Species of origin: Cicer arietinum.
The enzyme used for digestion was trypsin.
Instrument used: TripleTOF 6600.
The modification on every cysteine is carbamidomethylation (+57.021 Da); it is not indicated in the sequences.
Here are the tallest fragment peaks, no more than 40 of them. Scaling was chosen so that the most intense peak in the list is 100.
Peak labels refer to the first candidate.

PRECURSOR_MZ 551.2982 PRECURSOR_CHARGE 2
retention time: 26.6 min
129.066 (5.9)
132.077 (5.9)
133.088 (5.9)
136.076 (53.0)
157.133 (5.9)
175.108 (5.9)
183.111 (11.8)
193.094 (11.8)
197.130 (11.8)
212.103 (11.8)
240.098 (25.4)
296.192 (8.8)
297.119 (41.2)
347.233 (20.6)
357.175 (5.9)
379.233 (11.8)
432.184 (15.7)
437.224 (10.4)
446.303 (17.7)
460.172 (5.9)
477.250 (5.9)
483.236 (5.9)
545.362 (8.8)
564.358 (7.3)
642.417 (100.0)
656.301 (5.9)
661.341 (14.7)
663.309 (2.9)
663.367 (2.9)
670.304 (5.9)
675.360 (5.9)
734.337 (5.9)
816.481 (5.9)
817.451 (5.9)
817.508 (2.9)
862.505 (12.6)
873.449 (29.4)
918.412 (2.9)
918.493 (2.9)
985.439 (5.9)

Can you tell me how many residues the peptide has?
10 residues long.

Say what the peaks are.
347.233: y3 +TVK | 446.303: y4 +V | 545.362: y5 +V | 642.417: y6 +P | 862.505: y8 +GY | 240.098: b2 +[Gln->pyro-Glu]-QQ | 297.119: b3 +G | 656.301: b6 +YPV | 212.103: a2 | 197.130: int PV | 136.076: immonium Y

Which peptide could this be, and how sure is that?
[Gln->pyro-Glu]-QQGYPVVTVK
Conf.: high

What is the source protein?
Aminopeptidase (LOC101506534, A0A1S2Y9D8), residues 454 to 463.

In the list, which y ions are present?
y3, y4, y5, y6 and y8.

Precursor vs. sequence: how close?
The calculated m/z equals 551.3006; accordingly, the error equals -4.3 ppm.